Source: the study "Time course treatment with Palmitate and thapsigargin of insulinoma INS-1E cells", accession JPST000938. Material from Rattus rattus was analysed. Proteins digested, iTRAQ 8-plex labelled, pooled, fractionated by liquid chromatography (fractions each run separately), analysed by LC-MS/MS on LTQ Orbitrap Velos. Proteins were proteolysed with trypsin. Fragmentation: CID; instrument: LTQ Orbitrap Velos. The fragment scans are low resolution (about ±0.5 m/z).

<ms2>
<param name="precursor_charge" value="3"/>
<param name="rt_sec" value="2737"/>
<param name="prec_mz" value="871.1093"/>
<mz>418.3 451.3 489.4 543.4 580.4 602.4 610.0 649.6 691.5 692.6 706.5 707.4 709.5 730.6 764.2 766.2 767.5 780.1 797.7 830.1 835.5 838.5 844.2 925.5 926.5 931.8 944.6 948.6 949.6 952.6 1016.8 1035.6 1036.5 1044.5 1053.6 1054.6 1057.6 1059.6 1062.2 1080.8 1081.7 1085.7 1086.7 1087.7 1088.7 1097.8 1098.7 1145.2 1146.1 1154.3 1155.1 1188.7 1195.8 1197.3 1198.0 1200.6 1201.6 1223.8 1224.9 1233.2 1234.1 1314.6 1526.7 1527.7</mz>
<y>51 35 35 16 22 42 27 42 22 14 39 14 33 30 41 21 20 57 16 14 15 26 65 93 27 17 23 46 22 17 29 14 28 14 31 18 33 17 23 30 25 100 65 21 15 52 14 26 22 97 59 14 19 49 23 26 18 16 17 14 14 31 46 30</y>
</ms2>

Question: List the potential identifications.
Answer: (itraq8)-LALQW(diox)HPDNFQSEEEK(itraq8)
Estimated confidence: 0.90

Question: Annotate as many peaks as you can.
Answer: y1+ (451.3), y2+ (580.4), y3+ (709.5), y4+ (838.5), y5+ (925.5), y6+ (1053.6), y7+ (1200.6), y8+ (1314.6), y10+ (1526.7), y10++ (764.2), y14++ (1062.2), y15++ (1097.8), b1+ (418.3), b2+ (489.4), b3+ (602.4), b4+ (730.6), b5+ (948.6), b6+ (1085.7), b6++ (543.4), b8++ (649.6), b9++ (706.5), b10++ (780.1), b11++ (844.2), b14++ (1016.8), y3-H2O+ (691.5), y6-H2O+ (1035.6), y6-NH3+ (1036.5), y5+ isotope (926.5), b5+ isotope (949.6), y6+ isotope (1054.6), b6+ isotope (1086.7), y7+ isotope (1201.6), y10+ isotope (1527.7)

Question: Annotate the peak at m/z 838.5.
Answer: m/z: 838.5 | Ion: y4+ | Description: the last 4 residues (EEEK), charge 1+

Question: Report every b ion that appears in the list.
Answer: b1, b2, b3, b4, b5, b6, b8, b9, b10, b11 and b14.